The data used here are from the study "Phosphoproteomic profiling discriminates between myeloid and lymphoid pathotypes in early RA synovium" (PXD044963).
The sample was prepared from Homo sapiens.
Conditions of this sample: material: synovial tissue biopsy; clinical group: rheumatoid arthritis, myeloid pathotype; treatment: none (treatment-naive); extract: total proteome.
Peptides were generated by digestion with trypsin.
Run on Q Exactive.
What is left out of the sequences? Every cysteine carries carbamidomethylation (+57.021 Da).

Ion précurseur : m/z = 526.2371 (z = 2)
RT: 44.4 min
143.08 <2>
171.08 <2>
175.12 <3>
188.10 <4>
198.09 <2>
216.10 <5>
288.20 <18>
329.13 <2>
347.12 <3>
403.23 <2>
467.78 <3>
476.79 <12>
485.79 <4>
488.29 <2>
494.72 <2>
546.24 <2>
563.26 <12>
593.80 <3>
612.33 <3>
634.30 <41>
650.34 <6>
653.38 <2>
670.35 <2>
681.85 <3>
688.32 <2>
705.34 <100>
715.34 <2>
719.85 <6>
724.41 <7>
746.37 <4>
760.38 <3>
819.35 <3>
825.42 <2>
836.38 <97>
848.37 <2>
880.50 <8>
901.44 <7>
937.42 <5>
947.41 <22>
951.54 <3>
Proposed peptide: NTMAACDLR
Estimated probability: 99%
Mods: only the fixed ones
Calculated monoisotopic mass: 1050.4586 Da
Share of listed intensity explained: 72%
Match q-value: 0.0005
From protein: Tubulin beta-1 chain (TUBB1, Q9H4B7)
Residues: 298-306
Precursor neutral mass: 1050.460 Da
Residues whose order the peaks leave open: none
Peak labels:
mz,ion
705.34,y(6)
836.38,y(7)
634.30,y(5)
288.20,y(2)
563.26,y(4)
937.42,y(8)
216.10,b(2)
188.10,a(2)
819.35,y(7)-NH3
175.12,y(1)
688.32,y(6)-NH3
329.13,b(3)-H2O
198.09,b(2)-H2O
546.24,y(4)-NH3
403.23,y(3)
143.08,internal-AA